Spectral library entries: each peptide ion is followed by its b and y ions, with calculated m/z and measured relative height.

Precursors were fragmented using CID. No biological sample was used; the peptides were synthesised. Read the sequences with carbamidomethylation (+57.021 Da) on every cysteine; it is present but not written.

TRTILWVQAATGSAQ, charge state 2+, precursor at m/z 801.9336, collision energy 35
258.156:3 b2
305.146:2 y3
359.204:4 b3
362.167:15 y4
463.215:42 y5
472.288:17 b4
534.252:36 y6
535.311:8 b9^2
585.372:67 b5
605.289:39 y7
621.354:9 b11^2
693.380:7 b13^2
728.899:47 b14^2
733.348:88 y8
751.410:3 y14^2
771.451:95 b6
832.416:58 y9
870.520:100 b7
998.578:97 b8
1018.495:56 y10
1069.615:54 b9
1131.579:17 y11
1140.652:89 b10
1241.700:55 b11
1244.663:5 y12
1298.722:14 b12
1345.711:4 y13
1385.754:24 b13
1456.791:29 b14

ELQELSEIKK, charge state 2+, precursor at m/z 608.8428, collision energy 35
243.134:8 b2
275.208:30 y2
371.193:19 b3
388.292:46 y3
423.750:2 y7^2
487.779:51 y8^2
500.235:18 b4
517.334:21 y4
535.790:3 b9^2
544.322:52 y9^2
604.366:20 y5
613.319:2 b5
700.351:9 b6
717.451:79 y6
829.394:16 b7
846.493:100 y7
942.478:26 b8
974.552:57 y8
1070.573:8 b9

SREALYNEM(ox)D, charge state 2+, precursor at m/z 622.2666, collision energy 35
244.140:6 b2
279.156:1 b5^2
281.080:26 y2
373.183:8 b3
410.123:12 y3
417.709:1 b7^2
444.220:24 b4
482.230:7 b8^2
524.166:70 y4
555.748:69 b9^2
557.304:96 b5
578.751:1 y9^2
687.229:63 y5
720.367:100 b6
800.313:17 y6
834.410:37 b7
871.350:4 y7
963.453:38 b8
1000.393:6 y8
1110.488:1 b9

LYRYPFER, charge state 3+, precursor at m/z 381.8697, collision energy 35
152.584:1 y2^2
175.119:5 y1
217.132:2 b3^2
226.119:1 y3^2
274.645:22 y4^2
277.155:8 b2
298.663:10 b4^2
304.162:20 y2
347.190:26 b5^2
356.177:2 y5^2
420.724:13 b6^2
433.256:5 b3
434.227:100 y6^2
451.230:24 y3
485.245:2 b7^2
548.283:19 y4
596.319:13 b4
693.372:1 b5
711.346:1 y5
840.440:1 b6

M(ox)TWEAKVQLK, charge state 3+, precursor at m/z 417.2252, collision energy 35
147.113:3 y1
194.631:1 y3^2
244.166:2 y4^2
249.090:5 b2
260.197:2 y2
308.213:3 y5^2
343.732:100 y6^2
382.176:5 b6^2
388.255:6 y3
408.253:30 y7^2
435.170:2 b3
487.324:7 y4
495.739:4 b8^2
501.293:32 y8^2
551.816:61 y9^2
552.281:40 b9^2
564.212:9 b4
615.419:1 y5
635.249:1 b5
686.456:1 y6
763.344:1 b6
815.499:1 y7
862.413:1 b7

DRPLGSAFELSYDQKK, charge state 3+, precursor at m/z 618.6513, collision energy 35
185.098:1 b3^2
202.137:1 y3^2
272.135:8 b2
275.208:2 y2
313.666:1 b6^2
341.182:4 y5^2
349.185:5 b7^2
369.188:1 b3
384.698:9 y6^2
403.266:16 y3
422.719:16 b8^2
441.240:33 y7^2
482.272:6 b4
487.241:28 b9^2
505.761:15 y8^2
518.293:23 y4
539.294:4 b5
543.783:26 b10^2
579.295:22 y9^2
587.299:18 b11^2
626.326:6 b6
658.330:1 y11^2
668.830:2 b12^2
681.357:44 y5
686.841:1 y12^2
697.363:60 b7
726.344:12 b13^2
743.383:1 y13^2
768.389:100 y6
790.373:2 b14^2
791.909:37 y14^2
844.431:36 b8
854.420:7 b15^2
869.960:1 y15^2
881.473:44 y7
973.474:66 b9
1010.515:15 y8
1086.558:12 b10
1157.584:4 y9
1173.590:4 b11
1336.653:2 b12
1372.674:1 y12
1451.680:2 b13
1579.739:1 b14

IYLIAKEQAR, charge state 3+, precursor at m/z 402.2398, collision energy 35
175.119:1 y1
187.611:1 y3^2
246.156:1 y2
252.132:1 y4^2
277.155:21 b2
316.180:3 y5^2
351.698:9 y6^2
351.731:9 b6^2
374.215:1 y3
390.239:5 b3
408.240:2 y7^2
416.252:1 b7^2
464.782:100 y8^2
480.282:1 b8^2
503.257:4 y4
503.323:4 b4
546.314:29 y9^2
574.360:1 b5
631.352:1 y5
702.389:1 y6
702.455:1 b6
815.473:1 y7
831.497:1 b7

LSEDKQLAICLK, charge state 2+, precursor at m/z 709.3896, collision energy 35
201.123:1 b2
260.197:12 y2
330.166:2 b3
351.177:1 b6^2
359.220:1 y6^2
420.228:86 y3
423.249:1 y7^2
443.237:2 b8^2
445.193:26 b4
487.297:30 y8^2
499.779:3 b9^2
533.312:64 y4
544.810:45 y9^2
573.288:17 b5
579.795:6 b10^2
604.349:91 y5
609.332:35 y10^2
636.337:2 b11^2
652.848:92 y11^2
701.346:37 b6
717.433:69 y6
814.430:38 b7
845.491:100 y7
885.468:45 b8
973.586:57 y8
998.552:77 b9
1088.613:35 y9
1158.582:23 b10
1217.656:14 y10
1271.666:23 b11
1304.688:3 y11

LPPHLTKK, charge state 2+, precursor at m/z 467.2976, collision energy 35
147.113:5 y1
211.144:23 b2
245.173:2 y4^2
275.208:2 y2
279.674:1 b5^2
308.197:1 b3
313.703:3 y5^2
330.197:2 b6^2
362.229:23 y6^2
376.255:5 y3
394.245:6 b7^2
410.756:95 y7^2
489.340:6 y4
558.340:15 b5
626.398:11 y5
659.388:5 b6
723.451:100 y6
787.482:14 b7
820.504:2 y7

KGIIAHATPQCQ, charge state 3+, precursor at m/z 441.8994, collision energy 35
147.076:9 y1
150.108:1 b3^2
186.124:1 b2
242.168:1 b5^2
299.208:1 b3
307.107:22 y2
310.698:1 b6^2
396.740:15 b8^2
412.292:2 b4
421.185:1 y7^2
435.166:1 y3
445.266:1 b9^2
483.329:1 b5
509.296:100 b10^2
513.245:1 y9^2
532.218:5 y4
569.787:1 y10^2
589.311:69 b11^2
598.298:2 y11^2
620.388:1 b6
633.266:1 y5
691.425:1 b7
704.303:1 y6
792.473:2 b8
841.362:1 y7
889.525:1 b9
912.399:1 y8
1017.584:1 b10